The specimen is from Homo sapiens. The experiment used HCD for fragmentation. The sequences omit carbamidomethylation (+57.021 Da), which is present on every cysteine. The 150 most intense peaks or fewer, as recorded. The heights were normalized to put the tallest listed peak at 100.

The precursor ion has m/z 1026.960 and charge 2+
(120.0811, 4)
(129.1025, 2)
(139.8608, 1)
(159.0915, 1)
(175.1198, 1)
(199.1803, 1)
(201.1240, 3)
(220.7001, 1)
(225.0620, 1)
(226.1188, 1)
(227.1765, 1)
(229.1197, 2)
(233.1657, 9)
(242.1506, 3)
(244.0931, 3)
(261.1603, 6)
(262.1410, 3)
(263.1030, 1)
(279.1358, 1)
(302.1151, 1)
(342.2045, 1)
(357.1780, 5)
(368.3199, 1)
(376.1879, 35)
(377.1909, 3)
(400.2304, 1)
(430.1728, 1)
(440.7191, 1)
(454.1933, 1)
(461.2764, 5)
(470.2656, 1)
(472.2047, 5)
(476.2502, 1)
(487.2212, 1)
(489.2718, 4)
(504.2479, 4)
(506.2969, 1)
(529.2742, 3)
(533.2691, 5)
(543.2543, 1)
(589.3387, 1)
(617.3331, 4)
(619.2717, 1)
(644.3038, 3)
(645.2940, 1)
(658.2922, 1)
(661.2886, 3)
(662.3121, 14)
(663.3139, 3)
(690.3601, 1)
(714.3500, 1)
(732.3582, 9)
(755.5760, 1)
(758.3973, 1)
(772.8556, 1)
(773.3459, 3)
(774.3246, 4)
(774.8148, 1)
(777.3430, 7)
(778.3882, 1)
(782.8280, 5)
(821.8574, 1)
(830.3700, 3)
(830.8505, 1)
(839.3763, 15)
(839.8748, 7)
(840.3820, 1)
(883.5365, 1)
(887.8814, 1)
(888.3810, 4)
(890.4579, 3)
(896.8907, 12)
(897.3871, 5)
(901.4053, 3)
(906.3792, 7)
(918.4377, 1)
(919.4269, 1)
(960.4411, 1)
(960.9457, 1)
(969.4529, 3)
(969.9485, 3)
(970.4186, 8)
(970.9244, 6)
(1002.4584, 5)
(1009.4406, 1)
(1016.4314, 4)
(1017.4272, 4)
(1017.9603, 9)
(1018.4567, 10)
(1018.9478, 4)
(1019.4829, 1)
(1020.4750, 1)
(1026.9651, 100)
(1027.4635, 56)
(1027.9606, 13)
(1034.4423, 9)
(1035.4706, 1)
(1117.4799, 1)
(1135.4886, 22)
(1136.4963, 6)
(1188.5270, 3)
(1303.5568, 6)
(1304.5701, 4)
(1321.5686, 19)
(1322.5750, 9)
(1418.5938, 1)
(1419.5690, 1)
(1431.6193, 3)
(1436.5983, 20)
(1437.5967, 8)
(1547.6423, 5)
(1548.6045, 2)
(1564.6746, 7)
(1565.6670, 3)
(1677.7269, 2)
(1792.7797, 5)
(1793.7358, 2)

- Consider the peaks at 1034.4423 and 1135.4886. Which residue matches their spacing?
  It works out to 101.0463, which fits threonine (T) (residue mass 101.0477).

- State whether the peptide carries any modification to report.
  Nope.

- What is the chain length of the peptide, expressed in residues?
  It has 16 residues.

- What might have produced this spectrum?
  IFDLQDWTQEDERDKD
Confidence: 90%

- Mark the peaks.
  262.14 (y2), 533.27 (y4), 662.31 (y5), 777.34 (y6), 906.38 (y7), 1034.44 (y8), 1135.49 (y9), 1321.57 (y10), 661.29 (y10++), 1436.60 (y11), 1564.67 (y12), 782.83 (y12++), 1677.73 (y13), 839.38 (y13++), 1792.78 (y14), 896.89 (y14++), 970.42 (y15++), 261.16 (b2), 376.19 (b3), 489.27 (b4), 617.33 (b5), 732.36 (b6), 918.44 (b7), 1019.48 (b8), 960.44 (b15++), 644.30 (y5-H2O), 645.29 (y5-NH3), 888.38 (y7-H2O), 1016.43 (y8-H2O), 1017.43 (y8-NH3), 1117.48 (y9-H2O), 1303.56 (y10-H2O), 1418.59 (y11-H2O), 1419.57 (y11-NH3), 1547.64 (y12-NH3), 774.32 (y12-NH3++), 830.85 (y13-NH3++), 714.35 (b6-H2O), 901.41 (b7-NH3), 1002.46 (b8-NH3), 830.37 (b13-NH3++), 887.88 (b14-NH3++), 233.17 (a2), 461.28 (a4), 589.34 (a5), 1017.96 (p-H2O++), 1026.97 (p++), 201.12 (DL-CO internal), 229.12 (DL internal), 242.15 (LQ internal), 244.09 (QD internal), 263.10 (FD internal), 302.12 (DW internal), 357.18 (DLQ internal), 400.23 (RDK internal), 430.17 (QDW internal), 472.20 (DLQD internal), 504.25 (FDLQ internal), 529.27 (ERDK internal), 543.25 (LQDW internal), 120.08 (imm(F)), 159.09 (imm(W)), 377.19 (b3 isotope), 663.31 (y5 isotope), 839.87 (y13++ isotope), 840.38 (y13++ 2nd isotope), 897.39 (y14++ isotope), 960.95 (b15++ isotope), 970.92 (y15++ isotope), 1018.46 (p-H2O++ isotope), 1027.46 (p++ isotope), 1027.96 (p++ 2nd isotope), 1136.50 (y9 isotope), 1304.57 (y10-H2O isotope), 1322.58 (y10 isotope), 1437.60 (y11 isotope), 1565.67 (y12 isotope)

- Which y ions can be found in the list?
  y2, y4, y5, y6, y7, y8, y9, y10, y11, y12, y13, y14 and y15.